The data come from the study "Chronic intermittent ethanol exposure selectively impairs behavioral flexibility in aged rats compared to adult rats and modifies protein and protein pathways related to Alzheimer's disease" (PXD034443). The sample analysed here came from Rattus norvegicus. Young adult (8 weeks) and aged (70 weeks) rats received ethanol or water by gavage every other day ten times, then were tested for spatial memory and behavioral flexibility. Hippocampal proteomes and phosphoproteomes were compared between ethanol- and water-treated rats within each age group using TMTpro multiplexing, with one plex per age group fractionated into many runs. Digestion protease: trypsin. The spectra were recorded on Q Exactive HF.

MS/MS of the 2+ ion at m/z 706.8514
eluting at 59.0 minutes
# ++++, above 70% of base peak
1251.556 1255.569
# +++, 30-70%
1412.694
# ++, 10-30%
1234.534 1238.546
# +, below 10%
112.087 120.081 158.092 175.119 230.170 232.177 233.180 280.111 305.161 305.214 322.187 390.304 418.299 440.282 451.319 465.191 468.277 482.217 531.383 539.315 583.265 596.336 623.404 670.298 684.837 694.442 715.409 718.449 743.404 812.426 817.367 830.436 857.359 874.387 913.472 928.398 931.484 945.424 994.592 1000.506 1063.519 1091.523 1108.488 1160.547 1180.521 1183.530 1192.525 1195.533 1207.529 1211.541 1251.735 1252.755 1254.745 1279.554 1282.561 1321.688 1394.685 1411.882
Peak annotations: 112.087 (R-NH3 immonium) | 120.081 (F immonium) | 158.092 (y1-NH3) | 175.119 (y1) | 305.161 (y2-NH3) | 305.214 (cleaved tag) | 322.187 (y2) | 440.282 (a1) | 465.191 (y3-NH3) | 468.277 (b1) | 482.217 (y3) | 539.315 (b2) | 583.265 (y4) | 596.336 (b3) | 670.298 (y5) | 715.409 (a4) | 743.404 (b4) | 812.426 (b5-H2O) | 817.367 (y6) | 830.436 (b5) | 857.359 (y7-NH3) | 874.387 (y7) | 913.472 (b6-H2O) | 928.398 (y8-NH3) | 931.484 (b6) | 945.424 (y8) | 1063.519 (a7) | 1091.523 (b7) | 1412.694 (precursor)
Proposed peptide: [TMTpro]-YAGFSTC[Carbamidomethyl]FR
Certainty: high, 99%
PTMs: a TMTpro tag on the N-terminus and carbamidomethylation on C7; Molecular formula: C58[13C]7H94N14[15N]2O17S; Calculated monoisotopic mass: 1411.6879 Da; Mass error: +0.2 ppm; Matched intensity: 34%; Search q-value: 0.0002; Source protein: Serine--tRNA ligase, cytoplasmic (Sars1, Q6P799); Residues: 294-302; Organism: Rattus norvegicus; Order taken from the database: none